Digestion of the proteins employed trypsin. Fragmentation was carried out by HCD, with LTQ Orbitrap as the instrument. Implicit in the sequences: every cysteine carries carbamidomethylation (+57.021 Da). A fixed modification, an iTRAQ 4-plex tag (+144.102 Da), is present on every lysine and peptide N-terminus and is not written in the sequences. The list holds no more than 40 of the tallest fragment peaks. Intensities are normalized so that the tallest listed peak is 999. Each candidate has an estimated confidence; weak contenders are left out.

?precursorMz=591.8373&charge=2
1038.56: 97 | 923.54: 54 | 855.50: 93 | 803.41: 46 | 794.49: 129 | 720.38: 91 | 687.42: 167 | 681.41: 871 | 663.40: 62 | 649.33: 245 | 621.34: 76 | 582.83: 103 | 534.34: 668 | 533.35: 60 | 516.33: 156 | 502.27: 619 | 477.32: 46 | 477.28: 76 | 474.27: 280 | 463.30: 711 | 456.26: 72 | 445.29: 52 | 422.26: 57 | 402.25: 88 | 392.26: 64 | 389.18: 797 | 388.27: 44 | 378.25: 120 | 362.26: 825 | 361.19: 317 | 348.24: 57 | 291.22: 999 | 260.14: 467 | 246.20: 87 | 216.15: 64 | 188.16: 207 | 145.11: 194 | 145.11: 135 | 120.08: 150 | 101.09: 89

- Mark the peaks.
  291.22	y1 +K
362.26	y2 +A
463.30	y3 +T
534.34	y4 +A
681.41	y5 +F
794.49	y6 +I
923.54	y7 +E
260.14	b1 +D
389.18	b2 +E
502.27	b3 +I
649.33	b4 +F
720.38	b5 +A
445.29	y3-H2O
516.33	y4-H2O
663.40	y5-H2O
803.41	b6-H2O
361.19	a2
474.27	a3
621.34	a4
582.83	prec-H2O++
120.08	F immonium

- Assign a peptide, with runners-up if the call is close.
  DEIFATAK, 0.99

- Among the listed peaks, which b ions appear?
  b1, b2, b3, b4 and b5.